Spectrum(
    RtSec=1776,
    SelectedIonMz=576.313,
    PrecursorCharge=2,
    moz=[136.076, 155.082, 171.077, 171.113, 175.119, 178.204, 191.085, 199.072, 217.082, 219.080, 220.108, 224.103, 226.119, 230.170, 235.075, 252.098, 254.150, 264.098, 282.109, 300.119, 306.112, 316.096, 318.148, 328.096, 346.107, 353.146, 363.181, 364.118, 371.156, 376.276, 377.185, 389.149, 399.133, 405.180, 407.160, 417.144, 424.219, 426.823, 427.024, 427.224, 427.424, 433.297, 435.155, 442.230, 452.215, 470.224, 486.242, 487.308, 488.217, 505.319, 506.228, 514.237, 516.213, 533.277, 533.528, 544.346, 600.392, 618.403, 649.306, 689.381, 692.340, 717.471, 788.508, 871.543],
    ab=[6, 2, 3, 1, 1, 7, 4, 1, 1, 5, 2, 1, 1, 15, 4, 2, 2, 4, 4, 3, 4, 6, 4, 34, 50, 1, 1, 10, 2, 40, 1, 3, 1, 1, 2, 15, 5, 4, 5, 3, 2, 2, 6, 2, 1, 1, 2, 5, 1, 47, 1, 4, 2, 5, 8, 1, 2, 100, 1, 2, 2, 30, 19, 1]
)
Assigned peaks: 376.28: y1, 505.32: y2, 618.40: y3, 717.47: y4, 788.51: y5, 217.08: b2, 364.12: b3, 435.16: b4, 487.31: y2-18, 600.39: y3-18, 871.54: y6-64, 199.07: b2-18, 300.12: b3-64, 346.11: b3-18, 371.16: b4-64, 417.14: b4-18, 470.22: b5-64, 516.21: b5-18, 407.16: a4, 171.11: int(AV), 191.09: int(M[Oxidation]A-28), 219.08: int(M[Oxidation]A), 235.08: int(SM[Oxidation]), 306.11: int(SM[Oxidation]A), 318.15: int(M[Oxidation]AV), 405.18: int(SM[Oxidation]AV), 230.17: intact tag
Rank 1: ESM[Oxidation]AVLEK[TMT6plex] (99%)
Modified residues: oxidation on M3 and a TMT 6/10/11-plex tag on K8 | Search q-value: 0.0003 | Protein: Calcium-binding protein 39 (Cab39, Q06138) | Organism: Mus musculus | Observed mass: 1150.611 Da | Residues whose order the peaks leave open: E1-S2

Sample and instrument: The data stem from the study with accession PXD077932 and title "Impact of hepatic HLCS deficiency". This sample is of Mus musculus origin. The enzyme used for digestion was trypsin. The spectra come from Orbitrap Fusion Lumos, and fragmentation was by HCD.